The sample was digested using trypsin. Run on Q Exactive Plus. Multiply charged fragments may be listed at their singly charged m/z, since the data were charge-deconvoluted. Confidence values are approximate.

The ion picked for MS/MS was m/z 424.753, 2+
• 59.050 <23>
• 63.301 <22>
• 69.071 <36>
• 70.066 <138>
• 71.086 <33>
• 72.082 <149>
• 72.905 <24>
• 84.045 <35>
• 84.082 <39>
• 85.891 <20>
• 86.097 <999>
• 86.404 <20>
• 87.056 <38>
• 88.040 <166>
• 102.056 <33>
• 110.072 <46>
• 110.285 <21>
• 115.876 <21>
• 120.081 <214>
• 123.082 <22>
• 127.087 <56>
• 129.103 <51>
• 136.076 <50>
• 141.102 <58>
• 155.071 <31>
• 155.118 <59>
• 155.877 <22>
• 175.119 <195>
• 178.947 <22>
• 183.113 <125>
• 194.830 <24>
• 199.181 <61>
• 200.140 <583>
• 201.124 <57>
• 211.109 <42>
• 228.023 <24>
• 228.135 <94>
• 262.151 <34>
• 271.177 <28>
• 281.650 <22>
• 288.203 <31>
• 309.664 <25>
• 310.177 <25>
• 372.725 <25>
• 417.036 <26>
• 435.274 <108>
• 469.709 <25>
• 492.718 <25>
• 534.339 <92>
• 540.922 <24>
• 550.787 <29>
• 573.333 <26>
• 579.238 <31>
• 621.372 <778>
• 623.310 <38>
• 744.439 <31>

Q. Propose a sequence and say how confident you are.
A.
1. NLSVFLR - 98%

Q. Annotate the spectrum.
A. [(175.119, "y1+"), (288.203, "y2+"), (435.274, "y3+"), (534.339, "y4+"), (621.372, "y5+"), (228.135, "b2+"), (271.177, "y2-NH3+"), (211.109, "b2-NH3+"), (87.056, "a1+"), (200.140, "a2+"), (183.113, "internal LS-H2O"), (201.124, "internal LS"), (72.082, "Imm-V"), (86.097, "Imm-L/I"), (120.081, "Imm-F")]

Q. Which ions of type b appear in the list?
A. b2.